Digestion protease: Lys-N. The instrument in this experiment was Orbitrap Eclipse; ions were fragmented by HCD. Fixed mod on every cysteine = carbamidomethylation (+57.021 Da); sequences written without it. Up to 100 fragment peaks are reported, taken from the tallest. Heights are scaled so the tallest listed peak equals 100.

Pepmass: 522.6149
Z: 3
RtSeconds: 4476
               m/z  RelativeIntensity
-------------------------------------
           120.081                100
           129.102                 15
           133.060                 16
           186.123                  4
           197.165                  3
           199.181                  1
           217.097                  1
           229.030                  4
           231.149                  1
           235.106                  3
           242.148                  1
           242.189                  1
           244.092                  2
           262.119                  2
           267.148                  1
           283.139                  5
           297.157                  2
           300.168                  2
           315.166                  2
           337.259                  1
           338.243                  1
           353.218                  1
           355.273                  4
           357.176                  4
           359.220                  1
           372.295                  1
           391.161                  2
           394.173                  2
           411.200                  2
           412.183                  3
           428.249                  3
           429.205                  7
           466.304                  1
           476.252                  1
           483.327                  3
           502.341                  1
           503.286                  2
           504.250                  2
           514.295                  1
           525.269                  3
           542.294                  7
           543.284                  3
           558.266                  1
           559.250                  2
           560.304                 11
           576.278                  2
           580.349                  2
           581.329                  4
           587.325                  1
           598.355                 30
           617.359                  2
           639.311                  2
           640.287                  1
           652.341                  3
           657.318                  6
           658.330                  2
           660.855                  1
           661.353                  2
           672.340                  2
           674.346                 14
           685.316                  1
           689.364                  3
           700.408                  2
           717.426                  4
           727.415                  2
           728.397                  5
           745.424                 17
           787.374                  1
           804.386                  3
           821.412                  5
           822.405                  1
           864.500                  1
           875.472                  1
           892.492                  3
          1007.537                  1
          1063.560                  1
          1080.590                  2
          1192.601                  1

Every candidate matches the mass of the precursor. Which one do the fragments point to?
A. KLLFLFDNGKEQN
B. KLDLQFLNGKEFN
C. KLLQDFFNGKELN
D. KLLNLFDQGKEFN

C, peptide KLLQDFFNGKELN.

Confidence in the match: 99%
Assigned peaks: 120.081 = imm F, 133.060 = y1, 186.123 = int. GK, 242.148 = int. LQ, 242.189 = b2, 244.092 = int. QD, 262.119 = int. FN, 297.157 = int. GKE-H2O, 300.168 = int. NGK, 315.166 = int. GKE, 337.259 = b3-H2O, 338.243 = b3-NH3, 355.273 = b3, 357.176 = y3-H2O, 391.161 = int. QDF, 428.249 = int. GKEL, 466.304 = b4-NH3, 483.327 = b4, 503.286 = y4, 542.294 = y5-H2O, 543.284 = y5-NH3, 560.304 = y5, 580.349 = b5-H2O, 581.329 = b5-NH3, 587.325 = b10-H2O(2+), 598.355 = b5, 652.341 = b11-NH3(2+), 657.318 = y6-NH3, 660.855 = b11(2+), 661.353 = b11(2+) iso1, 674.346 = y6, 717.426 = a6, 727.415 = b6-H2O, 728.397 = b6-NH3, 745.424 = b6, 804.386 = y7-NH3, 821.412 = y7, 864.500 = a7, 875.472 = b7-NH3, 892.492 = b7, 1063.560 = b9